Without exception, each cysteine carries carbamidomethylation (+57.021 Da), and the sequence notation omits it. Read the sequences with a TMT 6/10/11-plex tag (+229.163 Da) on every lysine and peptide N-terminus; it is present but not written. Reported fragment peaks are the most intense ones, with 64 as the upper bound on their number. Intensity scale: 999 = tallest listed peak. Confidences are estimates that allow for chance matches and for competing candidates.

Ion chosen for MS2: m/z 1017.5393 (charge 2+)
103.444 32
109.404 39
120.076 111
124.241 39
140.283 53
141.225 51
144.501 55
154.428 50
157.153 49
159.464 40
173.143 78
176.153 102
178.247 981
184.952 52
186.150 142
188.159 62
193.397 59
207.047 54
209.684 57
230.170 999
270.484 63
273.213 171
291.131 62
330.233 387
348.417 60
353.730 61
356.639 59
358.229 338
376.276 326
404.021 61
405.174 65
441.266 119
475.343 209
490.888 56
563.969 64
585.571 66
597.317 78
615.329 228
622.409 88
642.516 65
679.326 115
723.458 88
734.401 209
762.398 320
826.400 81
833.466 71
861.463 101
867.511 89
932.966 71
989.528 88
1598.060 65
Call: QM[Oxidation]SSFVQNGSTFVK
Conf.: confident
Lower-ranked matches: none
Chemical formula: C84[13C]8H146N20[15N]2O27S
Calculated mass: 2033.0658 Da
Matched intensity: 51%
Bonds covered: 8 of 13
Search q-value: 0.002
Taxon: Homo sapiens
Observed mass: 2033.064 Da
Order taken from the database: M2-S4, V6-N8, G9-S10
Peak assignments: y1 (376.276), y2 (475.343), y3 (622.409), y4 (723.458), y6 (867.511), b1 (358.229), b4 (679.326), b5 (826.400), b2-64 (441.266), b4-64 (615.329), b5-64 (762.398), b6-64 (861.463), b7-64 (989.528), a1 (330.233), whole tag (230.170)

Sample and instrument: In terms of species, the sample is from Homo sapiens. Sample conditions: material: secretome (cell culture supernatant). Proteolysis: trypsin. The instrument was Q Exactive.